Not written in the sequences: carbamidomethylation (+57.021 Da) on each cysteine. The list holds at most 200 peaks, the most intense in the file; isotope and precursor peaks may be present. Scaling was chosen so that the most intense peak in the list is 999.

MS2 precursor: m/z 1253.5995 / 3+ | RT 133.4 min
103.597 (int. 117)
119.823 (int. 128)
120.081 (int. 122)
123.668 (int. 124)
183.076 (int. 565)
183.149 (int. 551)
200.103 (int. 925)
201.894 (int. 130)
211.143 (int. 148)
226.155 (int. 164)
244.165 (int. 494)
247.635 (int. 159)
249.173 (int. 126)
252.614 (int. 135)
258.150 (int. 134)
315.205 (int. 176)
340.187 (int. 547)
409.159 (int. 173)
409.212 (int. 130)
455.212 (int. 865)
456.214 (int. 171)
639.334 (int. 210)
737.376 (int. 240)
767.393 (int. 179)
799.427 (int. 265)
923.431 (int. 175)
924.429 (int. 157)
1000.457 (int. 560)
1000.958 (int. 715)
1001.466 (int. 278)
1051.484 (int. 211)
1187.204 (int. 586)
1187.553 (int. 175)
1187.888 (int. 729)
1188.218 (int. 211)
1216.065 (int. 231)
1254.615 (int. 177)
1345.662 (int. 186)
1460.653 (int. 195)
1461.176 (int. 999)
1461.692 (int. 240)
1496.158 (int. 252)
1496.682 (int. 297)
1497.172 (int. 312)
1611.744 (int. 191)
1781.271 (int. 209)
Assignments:
| m/z | ion |
|---|---|
| 244.17 | y2 |
| 315.21 | y3 |
| 737.38 | y7 |
| 923.43 | y9 |
| 1051.48 | y21++ |
| 1461.18 | y28++ |
| 1496.68 | y29++ |
| 200.10 | b2 |
| 767.39 | b7 |
| 226.16 | y2-H2O |
| 183.08 | b2-NH3 |
| 340.19 | internal PLE |
| 455.21 | internal PLED |
| 639.33 | internal PLEDLA |
| 120.08 | immonium F |
| 456.21 | internal PLED iso1 |
| 924.43 | y9 iso1 |
| 1497.17 | y29++ iso1 |
Possible sequences:
* AQPLEDLASFQELSQTPGHTEELAN[+0.9840]GAADSFTSAPK: 0.30
* AQPLEDLASFQ[+0.9840]ELSQTPGHTEELANGAADSFTSAPK: 0.15
* AQPLEDLASFQELSQ[+0.9840]TPGHTEELANGAADSFTSAPK: 0.10
* another sequence or form: 0.45
Observed mass: 3757.777 Da

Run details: Sampled organism(s): Homo sapiens. The sample: strain: primary erythroid progenitor (CFU-E) cells; material: whole cell lysate; clinical group: healthy donor; treatment: unstimulated, growth factor deprived; method: label-free LC-MS/MS, Q Exactive. Digest: trypsin. The spectra were recorded with HCD fragmentation.